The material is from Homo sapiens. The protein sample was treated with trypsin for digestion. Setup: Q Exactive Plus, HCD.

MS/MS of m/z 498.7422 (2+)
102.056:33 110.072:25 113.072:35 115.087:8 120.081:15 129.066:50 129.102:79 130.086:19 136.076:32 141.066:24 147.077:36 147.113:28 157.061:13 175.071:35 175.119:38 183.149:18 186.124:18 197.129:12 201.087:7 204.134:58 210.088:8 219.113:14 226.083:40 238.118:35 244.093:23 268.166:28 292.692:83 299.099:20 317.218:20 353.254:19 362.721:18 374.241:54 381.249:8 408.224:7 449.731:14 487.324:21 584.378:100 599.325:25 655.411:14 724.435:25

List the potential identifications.
SSS(+79.97)APLGLGK (0.95)

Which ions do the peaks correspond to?
129.102  y1-H2O
130.086  y1-NH3
147.077  a2
147.113  y1
157.061  b2-H2O
175.071  b2
186.124  y2-H2O
204.134  y2
244.093  b3-H3PO4
268.166  internal-PLG
292.692  y6++
317.218  y3
362.721  y8-H3PO4++
374.241  y4
381.249  internal-PLGL
487.324  y5
584.378  y6
655.411  y7
724.435  y8-H3PO4

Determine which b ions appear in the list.
b2.

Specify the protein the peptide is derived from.
Fibrosin-1-like protein (FBRSL1, Q9HCM7), residues 338 to 347.